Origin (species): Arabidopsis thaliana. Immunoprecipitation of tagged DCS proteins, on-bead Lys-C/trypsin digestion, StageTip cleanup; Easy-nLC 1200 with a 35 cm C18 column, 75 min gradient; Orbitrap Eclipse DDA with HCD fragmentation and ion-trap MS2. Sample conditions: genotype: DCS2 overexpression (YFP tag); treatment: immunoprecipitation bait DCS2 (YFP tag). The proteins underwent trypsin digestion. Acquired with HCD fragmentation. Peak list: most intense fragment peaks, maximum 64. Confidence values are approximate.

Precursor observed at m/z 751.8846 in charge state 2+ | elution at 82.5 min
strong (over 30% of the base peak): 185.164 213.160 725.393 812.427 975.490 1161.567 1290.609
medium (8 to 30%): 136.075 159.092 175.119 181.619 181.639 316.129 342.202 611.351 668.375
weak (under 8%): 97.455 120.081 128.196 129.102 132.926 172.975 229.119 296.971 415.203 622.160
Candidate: LVEWYSGGPPIER
ID confidence: 99%
Close rivals: none in contention
Calculated monoisotopic mass: 1501.7565 Da | Error: -1.3 ppm | Share of listed intensity explained: 84% | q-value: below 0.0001
Interpreted peaks:
  136.08 imm. Y
  159.09 imm. W
  175.12 y(1)
  185.16 a(2)
  213.16 b(2)
  229.12 internal-VE
  316.13 internal-EW
  342.20 b(3)
  611.35 y(5)
  668.38 y(6)
  725.39 y(7)
  812.43 y(8)
  975.49 y(9)
  1161.57 y(10)
  1290.61 y(11)